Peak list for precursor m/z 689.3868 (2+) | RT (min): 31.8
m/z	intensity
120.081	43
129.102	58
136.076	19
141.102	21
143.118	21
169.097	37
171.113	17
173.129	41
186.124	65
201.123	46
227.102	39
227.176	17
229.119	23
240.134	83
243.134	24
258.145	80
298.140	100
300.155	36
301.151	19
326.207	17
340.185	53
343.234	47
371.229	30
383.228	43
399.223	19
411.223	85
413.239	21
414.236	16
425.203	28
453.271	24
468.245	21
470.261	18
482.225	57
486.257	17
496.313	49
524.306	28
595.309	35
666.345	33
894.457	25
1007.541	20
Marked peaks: b3-H2O+ (240.13), b3+ (258.15), y4+ (482.23), a4+ (343.23), b2+ (201.12), a2+ (173.13), internal DLA (300.16), y5+ (595.31), y6+ (666.35), b4+ (371.23), y3+ (425.20), y8+ (894.46), internal LDLA (413.24), y9+ (1007.54), internal GKD (301.15), internal GLLD (399.22), Imm-Y (136.08), internal LGKD (414.24)
Peptide call: LSGLLDLALGKDY
Confidence in the match: firm, 99%
Modified residues: none
Monoisotopic mass: 1376.7551 Da
Precursor mass error: +2.8 ppm
Matched intensity: 45%
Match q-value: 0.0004
Species: Homo sapiens
Precursor neutral mass: 1376.759 Da
Peptide ends: one end was not made by the enzyme
Residues whose order the peaks leave open: L1-S2, D6-L7, K11-Y13

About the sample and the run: The biological source of the sample is Homo sapiens. Recorded for this sample: material: sputum. The protein sample was treated with trypsin for digestion. The instrument was Q Exactive HF.